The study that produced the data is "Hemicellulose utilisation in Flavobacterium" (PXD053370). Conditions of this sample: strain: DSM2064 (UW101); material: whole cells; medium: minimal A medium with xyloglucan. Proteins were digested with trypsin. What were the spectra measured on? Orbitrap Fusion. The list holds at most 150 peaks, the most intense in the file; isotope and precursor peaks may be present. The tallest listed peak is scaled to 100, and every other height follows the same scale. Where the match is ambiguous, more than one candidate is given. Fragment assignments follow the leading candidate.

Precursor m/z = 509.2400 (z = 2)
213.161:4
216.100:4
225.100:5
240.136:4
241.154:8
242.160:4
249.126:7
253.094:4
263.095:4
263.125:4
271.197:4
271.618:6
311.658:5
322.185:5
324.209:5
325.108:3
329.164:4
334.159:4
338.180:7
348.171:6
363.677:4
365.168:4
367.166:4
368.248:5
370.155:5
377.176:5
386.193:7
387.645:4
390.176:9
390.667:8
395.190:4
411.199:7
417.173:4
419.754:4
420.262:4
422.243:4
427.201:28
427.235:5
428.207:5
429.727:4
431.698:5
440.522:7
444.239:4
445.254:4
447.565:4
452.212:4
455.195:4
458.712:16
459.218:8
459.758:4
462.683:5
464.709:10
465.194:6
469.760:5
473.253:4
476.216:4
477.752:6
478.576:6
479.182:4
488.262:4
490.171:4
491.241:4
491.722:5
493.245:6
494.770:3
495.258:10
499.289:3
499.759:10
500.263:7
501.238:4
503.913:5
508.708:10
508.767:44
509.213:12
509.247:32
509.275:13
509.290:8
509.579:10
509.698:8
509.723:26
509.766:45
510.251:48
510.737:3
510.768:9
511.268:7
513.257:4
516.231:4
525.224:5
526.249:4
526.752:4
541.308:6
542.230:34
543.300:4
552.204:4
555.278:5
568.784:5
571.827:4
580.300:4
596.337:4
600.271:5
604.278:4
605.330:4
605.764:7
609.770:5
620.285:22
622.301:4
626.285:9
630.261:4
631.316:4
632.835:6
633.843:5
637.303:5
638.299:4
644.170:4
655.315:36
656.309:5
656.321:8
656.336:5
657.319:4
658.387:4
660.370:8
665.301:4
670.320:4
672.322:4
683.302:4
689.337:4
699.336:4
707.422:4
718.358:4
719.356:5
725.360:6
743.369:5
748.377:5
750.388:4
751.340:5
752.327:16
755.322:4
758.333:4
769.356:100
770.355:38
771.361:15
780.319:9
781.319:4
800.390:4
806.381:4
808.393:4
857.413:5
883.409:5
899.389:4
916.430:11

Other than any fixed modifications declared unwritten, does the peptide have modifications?
Negative.

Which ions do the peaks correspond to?
- y3, 427.201
- y4, 542.230
- y4++, 271.618
- y5, 655.315
- y6, 769.356
- y7, 916.430
- y7++, 458.712
- b2, 249.126
- y5-H2O, 637.303
- y6-H2O, 751.340
- y6-NH3, 752.327
- y7-NH3, 899.389
- y3 isotope, 428.207
- y7++ isotope, 459.218
- y5 isotope, 656.321
- y5 2nd isotope, 657.319
- y6 isotope, 770.355
- y6 2nd isotope, 771.361

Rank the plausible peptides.
- TFNIDHDR (99%)

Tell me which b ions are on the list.
b2.

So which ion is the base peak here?
m/z 769.356 is identified as y6, representing the last 6 residues (NIDHDR), charge 1+.

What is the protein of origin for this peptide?
Glucosylceramidase (SAMN02927916_0359, A0ABY0L7A4, Flavobacterium anhuiense), residues 146 to 153 (other genes whose proteins hold it: 2).

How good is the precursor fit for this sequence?
Calculated m/z 509.2411 implies an error of -2.1 ppm.